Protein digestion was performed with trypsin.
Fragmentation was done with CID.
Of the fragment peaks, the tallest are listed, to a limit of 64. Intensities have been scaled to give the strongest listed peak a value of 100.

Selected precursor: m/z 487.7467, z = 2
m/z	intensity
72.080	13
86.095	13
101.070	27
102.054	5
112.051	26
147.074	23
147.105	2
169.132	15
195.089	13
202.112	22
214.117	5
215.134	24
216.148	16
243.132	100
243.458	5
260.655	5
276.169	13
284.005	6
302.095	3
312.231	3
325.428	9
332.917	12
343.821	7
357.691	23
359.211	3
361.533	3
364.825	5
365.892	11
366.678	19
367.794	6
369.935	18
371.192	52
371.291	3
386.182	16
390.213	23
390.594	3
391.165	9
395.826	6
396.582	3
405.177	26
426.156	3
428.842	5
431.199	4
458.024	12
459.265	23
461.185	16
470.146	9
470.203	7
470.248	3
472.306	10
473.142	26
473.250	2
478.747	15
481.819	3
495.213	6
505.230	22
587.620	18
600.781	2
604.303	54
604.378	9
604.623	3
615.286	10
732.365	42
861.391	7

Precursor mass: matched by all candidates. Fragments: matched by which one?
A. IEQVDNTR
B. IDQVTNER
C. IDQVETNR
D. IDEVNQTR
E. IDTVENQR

Answer: A (IEQVDNTR).

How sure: almost certain
Ions assigned: y2 +TR at 276.17, y3 +N at 390.21, y4 +D at 505.23, y5 +V at 604.30, y6 +Q at 732.37, y7 +E at 861.39, y7++ at 431.20, b2 +IE at 243.13, b3 +Q at 371.19, precursor-H2O++ at 478.75, immonium V at 72.08, immonium L/I at 86.10, immonium Q at 101.07, immonium E at 102.05